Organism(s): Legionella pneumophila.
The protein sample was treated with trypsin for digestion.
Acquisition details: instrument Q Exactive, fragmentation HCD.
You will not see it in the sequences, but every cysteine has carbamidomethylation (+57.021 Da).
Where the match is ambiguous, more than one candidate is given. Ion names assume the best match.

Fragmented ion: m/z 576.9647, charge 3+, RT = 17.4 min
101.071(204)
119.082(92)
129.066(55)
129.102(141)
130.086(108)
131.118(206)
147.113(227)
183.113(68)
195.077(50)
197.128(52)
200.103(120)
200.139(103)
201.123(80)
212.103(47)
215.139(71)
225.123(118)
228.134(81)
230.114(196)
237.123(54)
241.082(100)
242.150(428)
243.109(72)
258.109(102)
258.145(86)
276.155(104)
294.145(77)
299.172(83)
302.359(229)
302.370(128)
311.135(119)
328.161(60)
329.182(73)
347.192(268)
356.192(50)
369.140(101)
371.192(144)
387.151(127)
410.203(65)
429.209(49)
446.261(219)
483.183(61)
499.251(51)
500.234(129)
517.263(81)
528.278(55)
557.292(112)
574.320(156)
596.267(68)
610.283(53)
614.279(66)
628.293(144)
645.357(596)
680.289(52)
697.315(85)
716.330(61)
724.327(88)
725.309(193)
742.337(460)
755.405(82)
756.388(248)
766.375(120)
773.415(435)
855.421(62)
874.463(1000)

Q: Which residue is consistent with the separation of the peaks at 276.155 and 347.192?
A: Gap 71.037: alanine (A), residue mass 71.037.

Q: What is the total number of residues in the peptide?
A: The peptide is 15 residues long.

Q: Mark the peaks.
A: 147.113 -> y1, 276.155 -> y2, 347.192 -> y3, 446.261 -> y4, 574.320 -> y5, 645.357 -> y6, 773.415 -> y7, 874.463 -> y8, 242.150 -> b2, 371.192 -> b3, 500.234 -> b4, 628.293 -> b5, 742.337 -> b6, 855.421 -> b7, 129.102 -> y1-H2O, 130.086 -> y1-NH3, 258.145 -> y2-H2O, 329.182 -> y3-H2O, 557.292 -> y5-NH3, 755.405 -> y7-H2O, 756.388 -> y7-NH3, 225.123 -> b2-NH3, 610.283 -> b5-H2O, 724.327 -> b6-H2O, 725.309 -> b6-NH3, 197.128 -> int(IT-H2O), 200.103 -> int(QA), 200.139 -> int(NI-CO), 212.103 -> int(TQ-H2O), 215.139 -> int(IT), 228.134 -> int(NI), 230.114 -> int(TQ), 243.109 -> int(QN), 258.109 -> int(QE), 299.172 -> int(AQV), 328.161 -> int(QAQ), 356.192 -> int(QNI), 369.140 -> int(QEE-H2O), 387.151 -> int(QEE), 429.209 -> int(TQAQ), 101.071 -> Imm-Q

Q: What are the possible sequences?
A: LQEEQNITQAQVAEK - near certain, 99%

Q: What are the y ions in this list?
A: y1, y2, y3, y4, y5, y6, y7 and y8.

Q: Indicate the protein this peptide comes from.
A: Protein IcmE (DotG) (NCTC12000_00585, A0A378K1N3), residues 75 to 89; it is shared, with other genes numbering 2.

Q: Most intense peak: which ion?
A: m/z 874.463 is labelled y8, which refers to the last 8 residues (TQAQVAEK), charge 1+.